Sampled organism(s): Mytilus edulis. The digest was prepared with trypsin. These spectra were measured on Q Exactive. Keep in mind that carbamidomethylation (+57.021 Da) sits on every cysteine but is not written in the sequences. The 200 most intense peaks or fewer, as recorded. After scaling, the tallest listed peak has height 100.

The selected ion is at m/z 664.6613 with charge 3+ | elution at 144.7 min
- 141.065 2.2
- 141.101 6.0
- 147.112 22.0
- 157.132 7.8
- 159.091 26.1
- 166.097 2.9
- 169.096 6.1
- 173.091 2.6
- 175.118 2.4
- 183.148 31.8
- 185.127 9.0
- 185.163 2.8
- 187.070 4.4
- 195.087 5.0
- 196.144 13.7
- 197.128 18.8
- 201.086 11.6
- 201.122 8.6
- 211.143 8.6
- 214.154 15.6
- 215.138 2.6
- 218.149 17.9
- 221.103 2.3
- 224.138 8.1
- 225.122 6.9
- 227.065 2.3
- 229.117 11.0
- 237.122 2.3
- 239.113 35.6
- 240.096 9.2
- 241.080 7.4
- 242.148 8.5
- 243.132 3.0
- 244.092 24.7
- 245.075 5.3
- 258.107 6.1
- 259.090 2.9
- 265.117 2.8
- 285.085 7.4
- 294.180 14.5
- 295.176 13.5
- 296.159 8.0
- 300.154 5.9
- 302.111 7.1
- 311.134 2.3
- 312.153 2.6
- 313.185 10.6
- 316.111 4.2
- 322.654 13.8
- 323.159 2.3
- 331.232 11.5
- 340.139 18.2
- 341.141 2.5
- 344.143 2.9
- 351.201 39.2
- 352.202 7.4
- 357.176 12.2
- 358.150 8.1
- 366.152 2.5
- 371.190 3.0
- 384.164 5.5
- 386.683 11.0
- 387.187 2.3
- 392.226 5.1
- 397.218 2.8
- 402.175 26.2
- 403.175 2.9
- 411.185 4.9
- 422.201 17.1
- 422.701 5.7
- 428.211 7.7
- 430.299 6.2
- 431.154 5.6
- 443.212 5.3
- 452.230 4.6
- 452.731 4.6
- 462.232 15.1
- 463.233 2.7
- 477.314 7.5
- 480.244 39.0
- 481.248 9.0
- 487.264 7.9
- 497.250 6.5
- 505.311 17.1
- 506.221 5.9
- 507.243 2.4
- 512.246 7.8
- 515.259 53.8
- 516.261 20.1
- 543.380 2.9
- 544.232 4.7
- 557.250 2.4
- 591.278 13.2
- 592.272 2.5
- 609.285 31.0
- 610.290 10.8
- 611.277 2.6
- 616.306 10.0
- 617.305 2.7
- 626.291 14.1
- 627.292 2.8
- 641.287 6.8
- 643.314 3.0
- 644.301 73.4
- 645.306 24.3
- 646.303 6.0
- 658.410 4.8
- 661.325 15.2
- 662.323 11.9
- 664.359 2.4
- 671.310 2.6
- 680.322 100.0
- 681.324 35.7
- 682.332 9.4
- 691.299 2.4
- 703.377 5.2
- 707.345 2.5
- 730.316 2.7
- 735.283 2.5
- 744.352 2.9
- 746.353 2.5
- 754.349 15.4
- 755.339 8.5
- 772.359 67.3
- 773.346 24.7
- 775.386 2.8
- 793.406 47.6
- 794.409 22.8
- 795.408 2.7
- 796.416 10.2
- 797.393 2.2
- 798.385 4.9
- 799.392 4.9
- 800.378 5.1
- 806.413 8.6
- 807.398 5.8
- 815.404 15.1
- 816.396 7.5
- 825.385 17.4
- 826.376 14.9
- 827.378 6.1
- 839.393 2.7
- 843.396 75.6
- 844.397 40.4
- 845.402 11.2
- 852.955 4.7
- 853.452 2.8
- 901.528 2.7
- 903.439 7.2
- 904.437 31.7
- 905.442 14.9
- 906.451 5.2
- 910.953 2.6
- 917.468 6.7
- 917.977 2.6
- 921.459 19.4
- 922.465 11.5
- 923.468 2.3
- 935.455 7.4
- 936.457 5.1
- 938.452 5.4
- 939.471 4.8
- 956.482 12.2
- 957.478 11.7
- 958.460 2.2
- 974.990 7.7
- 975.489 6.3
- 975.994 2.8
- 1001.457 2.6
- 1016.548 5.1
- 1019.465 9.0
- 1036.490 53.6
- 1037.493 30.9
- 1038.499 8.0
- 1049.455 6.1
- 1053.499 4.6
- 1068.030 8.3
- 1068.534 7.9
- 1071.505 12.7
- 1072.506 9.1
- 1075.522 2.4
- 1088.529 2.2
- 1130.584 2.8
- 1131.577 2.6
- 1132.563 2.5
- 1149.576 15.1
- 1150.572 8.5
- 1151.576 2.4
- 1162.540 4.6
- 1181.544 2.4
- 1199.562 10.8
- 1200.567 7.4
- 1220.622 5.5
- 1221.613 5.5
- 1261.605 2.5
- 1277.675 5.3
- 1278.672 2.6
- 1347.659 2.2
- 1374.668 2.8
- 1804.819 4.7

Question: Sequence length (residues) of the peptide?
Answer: Residues: 17.

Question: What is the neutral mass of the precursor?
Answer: Neutral mass = 3 × (m/z − 1.00728) = 1990.962 Da.

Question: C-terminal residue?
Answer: Lysine [K].

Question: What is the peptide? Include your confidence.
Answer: HTYLEQALDQLAEEGFK, 0.99

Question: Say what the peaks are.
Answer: 680.322 = y6, 843.396 = b7, 644.301 = b5, 772.359 = b6, 515.259 = b4, 1036.490 = y9, 793.406 = y7, 844.397 = b7 isotope, 351.201 = y3, 480.244 = y4, 681.324 = y6 isotope, 239.113 = b2, 904.437 = y8-NH3, 609.285 = y5, 1037.493 = y9 isotope, 402.175 = b3, 244.092 = int DQ, 645.306 = b5 isotope, 794.409 = y7 isotope, 147.112 = y1, 516.261 = b4 isotope, 921.459 = y8, 825.385 = b7-H2O, 422.201 = b7++, 214.154 = int QL-CO, 754.349 = b6-H2O, 462.232 = y4-H2O, 1149.576 = y10, 815.404 = a7, 905.442 = y8-NH3 isotope, 826.376 = b7-NH3, 294.180 = y2, 626.291 = b5-H2O, 322.654 = b5++, 591.278 = y5-H2O, 1071.505 = b9, 357.176 = int LDQ, 956.482 = b8, 957.478 = b8 isotope, 201.086 = int AE, 922.465 = y8 isotope, 845.402 = b7 2nd isotope, 229.117 = int LD, 386.683 = b6++, 1199.562 = b10, 610.290 = y5 isotope, 313.185 = int QAL, 616.306 = a5, 682.332 = y6 2nd isotope, 240.096 = int EQ-H2O, 1072.506 = b9 isotope, 481.248 = y4 isotope, 185.127 = int AL, 1019.465 = y9-NH3, 201.122 = int LD-CO, 755.339 = b6-NH3, 1150.572 = y10 isotope, 242.148 = int QL, 1038.499 = y9 2nd isotope, 487.264 = a4, 157.132 = int AL-CO, 428.211 = int QALD, 352.202 = y3 isotope, 241.080 = int EE-H2O, 1200.567 = b10 isotope, 225.122 = int LE-H2O, 497.250 = b4-H2O, 827.378 = b7-NH3 isotope, 258.107 = int EQ, 646.303 = b5 2nd isotope, 300.154 = int ALD, 422.701 = b7++ isotope, 384.164 = b3-H2O, 443.212 = int LAEE, 906.451 = y8-NH3 2nd isotope, 452.230 = y8-H2O++, 1053.499 = b9-H2O, 452.731 = y8-H2O++ isotope, 187.070 = int EG, 316.111 = int EEG, 371.190 = int LEQ, 243.132 = int LE, 259.090 = int EE, 403.175 = b3 isotope, 627.292 = b5-H2O isotope, 265.117 = int TY, 795.408 = y7 2nd isotope, 463.233 = y4-H2O isotope, 617.305 = a5 isotope, 173.091 = int AE-CO, 215.138 = int LE-CO, 1151.576 = y10 2nd isotope, 507.243 = int TYLE, 1181.544 = b10-H2O, 923.468 = y8 2nd isotope, 221.103 = b2-H2O, 323.159 = b5++ isotope, 237.122 = int TY-CO, 387.187 = b6++ isotope

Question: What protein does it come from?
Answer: KCTD8_12_16 (MEDL_44680, A0A8S3TDT5), residues 206 to 222.

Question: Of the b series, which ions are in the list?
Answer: b2, b3, b4, b5, b6, b7, b8, b9 and b10.

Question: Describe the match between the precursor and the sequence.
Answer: The error is -0.8 ppm relative to the theoretical m/z of 664.6618.